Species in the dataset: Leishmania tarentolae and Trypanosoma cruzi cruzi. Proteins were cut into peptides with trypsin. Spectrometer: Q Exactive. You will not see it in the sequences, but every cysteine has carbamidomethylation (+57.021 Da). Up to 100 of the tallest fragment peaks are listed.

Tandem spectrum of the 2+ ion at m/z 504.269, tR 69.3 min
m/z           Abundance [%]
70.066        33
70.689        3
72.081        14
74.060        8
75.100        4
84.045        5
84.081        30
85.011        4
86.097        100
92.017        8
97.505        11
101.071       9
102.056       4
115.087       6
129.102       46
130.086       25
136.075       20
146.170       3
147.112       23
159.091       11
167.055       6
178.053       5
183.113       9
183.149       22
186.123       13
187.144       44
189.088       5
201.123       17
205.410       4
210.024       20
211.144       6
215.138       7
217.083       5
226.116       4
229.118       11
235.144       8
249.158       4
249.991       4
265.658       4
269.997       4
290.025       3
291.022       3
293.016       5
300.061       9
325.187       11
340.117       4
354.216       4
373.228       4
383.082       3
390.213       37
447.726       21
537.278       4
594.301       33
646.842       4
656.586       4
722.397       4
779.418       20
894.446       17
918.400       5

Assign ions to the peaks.
147.112 (y1 +K), 390.213 (y3 +GW), 537.278 (y4 +F), 594.301 (y5 +G), 722.397 (y6 +K), 779.418 (y7 +G), 894.446 (y8 +D), 447.726 (y8^2+), 229.118 (b2 +LD), 129.102 (y1-18), 130.086 (y1-17), 201.123 (a2), 186.123 (int. GK), 84.081 (imm K-17), 86.097 (imm L/I), 159.091 (imm W)

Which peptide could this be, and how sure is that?
1) LDGKGFGWK | firm

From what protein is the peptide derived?
Uncharacterized protein (C3747_211g30, A0A2V2VUA8, Trypanosoma cruzi), residues 215 to 223; the same sequence is also encoded elsewhere (other genes: 1).

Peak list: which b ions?
b2.